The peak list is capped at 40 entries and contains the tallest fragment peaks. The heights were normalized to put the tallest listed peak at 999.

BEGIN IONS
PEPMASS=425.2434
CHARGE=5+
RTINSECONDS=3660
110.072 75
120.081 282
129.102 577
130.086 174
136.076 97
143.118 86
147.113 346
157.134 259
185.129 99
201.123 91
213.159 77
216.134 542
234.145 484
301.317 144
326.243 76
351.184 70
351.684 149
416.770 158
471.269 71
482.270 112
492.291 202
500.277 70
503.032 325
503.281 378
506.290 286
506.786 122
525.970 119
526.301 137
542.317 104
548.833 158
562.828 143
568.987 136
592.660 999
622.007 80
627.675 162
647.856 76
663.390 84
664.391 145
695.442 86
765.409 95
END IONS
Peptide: LAELRRNGTLPWLRPDSK (confidence 0.90)
PTMs: none
Molecular formula: C94H156N30O26
Error: -0.0 ppm
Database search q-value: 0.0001
Organism: Mus musculus
Neutral mass: 2121.181 Da
Fragment assignments: [(129.102, "y1-H2O"), (130.086, "y1-NH3"), (147.113, "y1"), (157.134, "a2"), (185.129, "b2"), (216.134, "y2-H2O"), (234.145, "y2"), (482.270, "internal LRPD"), (506.290, "b9 2+"), (562.828, "b10 2+"), (765.409, "internal PWLRPD")]

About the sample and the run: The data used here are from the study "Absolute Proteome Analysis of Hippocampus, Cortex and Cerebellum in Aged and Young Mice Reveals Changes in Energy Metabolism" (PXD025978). Organism of origin: Mus musculus. Recorded for this sample: strain: C57BL/10J; extract: SDS lysate, MED FASP LysC and trypsin digest. Digest: trypsin. Mass spectrometer: Q Exactive HF. Fragmentation method: HCD.